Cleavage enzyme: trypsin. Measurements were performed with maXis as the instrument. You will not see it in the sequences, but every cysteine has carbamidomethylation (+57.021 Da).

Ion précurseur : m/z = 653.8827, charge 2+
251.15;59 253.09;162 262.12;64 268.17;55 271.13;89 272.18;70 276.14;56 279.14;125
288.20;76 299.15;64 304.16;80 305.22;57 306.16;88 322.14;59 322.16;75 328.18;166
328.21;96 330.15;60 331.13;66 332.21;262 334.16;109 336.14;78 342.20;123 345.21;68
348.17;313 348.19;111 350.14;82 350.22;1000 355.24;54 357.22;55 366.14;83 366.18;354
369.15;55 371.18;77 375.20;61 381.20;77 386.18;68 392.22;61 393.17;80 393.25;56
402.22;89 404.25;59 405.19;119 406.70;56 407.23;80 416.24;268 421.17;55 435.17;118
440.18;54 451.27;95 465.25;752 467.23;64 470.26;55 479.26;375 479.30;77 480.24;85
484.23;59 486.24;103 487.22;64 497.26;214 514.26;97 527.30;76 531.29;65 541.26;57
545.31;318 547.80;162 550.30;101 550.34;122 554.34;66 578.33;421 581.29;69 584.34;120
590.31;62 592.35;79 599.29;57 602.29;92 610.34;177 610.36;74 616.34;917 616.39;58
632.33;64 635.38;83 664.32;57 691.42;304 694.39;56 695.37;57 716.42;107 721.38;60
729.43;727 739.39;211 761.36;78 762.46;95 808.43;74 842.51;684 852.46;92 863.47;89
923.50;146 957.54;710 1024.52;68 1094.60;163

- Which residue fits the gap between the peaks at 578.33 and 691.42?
  The observed gap, 113.09, agrees with the residue mass of leucine or isoleucine (L/I), 113.08.

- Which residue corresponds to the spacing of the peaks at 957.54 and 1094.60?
  Peak-to-peak difference 137.06; matches histidine (H), residue mass 137.06.

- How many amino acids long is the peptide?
  It has 11 residues.

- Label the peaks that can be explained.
  304.16 -> y2, 545.31 -> y4, 616.34 -> y5, 729.43 -> y6, 842.51 -> y7, 957.54 -> y8, 1094.60 -> y9, 547.80 -> y9^2+, 350.22 -> b3, 465.25 -> b4, 578.33 -> b5, 691.42 -> b6, 762.46 -> b7, 527.30 -> y4-18, 332.21 -> b3-18, 550.34 -> a5, 251.15 -> IH internal, 253.09 -> HD internal, 342.20 -> DLL internal, 366.18 -> IHD internal

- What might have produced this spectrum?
  VIHDLLAQLER (prob. 99%)